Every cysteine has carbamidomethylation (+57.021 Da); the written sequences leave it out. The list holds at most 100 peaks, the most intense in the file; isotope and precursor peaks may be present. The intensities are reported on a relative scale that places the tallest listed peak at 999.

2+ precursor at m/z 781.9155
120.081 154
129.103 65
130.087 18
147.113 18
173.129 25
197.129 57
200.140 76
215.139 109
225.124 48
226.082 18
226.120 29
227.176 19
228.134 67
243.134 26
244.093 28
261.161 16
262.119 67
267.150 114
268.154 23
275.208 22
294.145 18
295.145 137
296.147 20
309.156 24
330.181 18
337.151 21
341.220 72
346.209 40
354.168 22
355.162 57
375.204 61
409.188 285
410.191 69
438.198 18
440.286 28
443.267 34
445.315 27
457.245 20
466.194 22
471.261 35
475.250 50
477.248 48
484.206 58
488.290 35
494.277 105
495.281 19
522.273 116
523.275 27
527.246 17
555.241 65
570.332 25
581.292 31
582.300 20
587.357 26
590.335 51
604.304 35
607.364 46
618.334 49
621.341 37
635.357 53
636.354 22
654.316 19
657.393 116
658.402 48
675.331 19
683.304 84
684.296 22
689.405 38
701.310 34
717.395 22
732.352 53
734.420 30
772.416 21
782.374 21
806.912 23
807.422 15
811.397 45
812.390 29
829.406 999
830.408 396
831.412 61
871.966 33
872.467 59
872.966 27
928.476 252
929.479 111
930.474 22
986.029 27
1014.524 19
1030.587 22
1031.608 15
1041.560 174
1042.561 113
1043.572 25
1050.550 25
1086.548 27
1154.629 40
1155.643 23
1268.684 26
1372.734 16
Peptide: FFNILVPGAEEAQK (0.99)
Modifications: none | Formula: C73H111N17O21 | Monoisotopic mass: 1561.8140 Da | Precursor mass error: +1.5 ppm | Share of listed intensity explained: 73% | Cleavages seen: 10 of 13 | Protein: Protein OS-9 (OS9, Q13438) | Location: 622-635 | Measured neutral mass: 1561.816 Da
Fragment matches:
- 120.081: immonium F
- 129.103: y1-H2O
- 130.087: y1-NH3
- 147.113: y1
- 197.129: internal VP
- 200.140: internal NI-CO
- 226.120: internal PGA
- 227.176: internal IL
- 228.134: internal NI
- 262.119: internal FN
- 267.150: a2
- 268.154: a2 13C
- 295.145: b2
- 296.147: b2 13C
- 341.220: internal NIL
- 346.209: y3
- 355.162: internal PGAE
- 375.204: internal FNI
- 409.188: b3
- 410.191: b3 13C
- 440.286: internal NILV
- 457.245: y4-H2O
- 475.250: y4
- 484.206: internal PGAEE
- 488.290: internal FNIL
- 494.277: a4
- 495.281: a4 13C
- 522.273: b4
- 523.275: b4 13C
- 555.241: internal PGAEEA
- 607.364: a5
- 618.334: b5-NH3
- 635.357: b5
- 675.331: y6
- 717.395: b6-NH3
- 732.352: y7
- 734.420: b6
- 811.397: y8-H2O
- 829.406: y8
- 830.408: y8 13C
- 831.412: y8 13C2
- 928.476: y9
- 929.479: y9 13C
- 1041.560: y10
- 1042.561: y10 13C
- 1043.572: y10 13C2
- 1268.684: y12

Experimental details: The material is from Homo sapiens. Peptides were fragmented with HCD.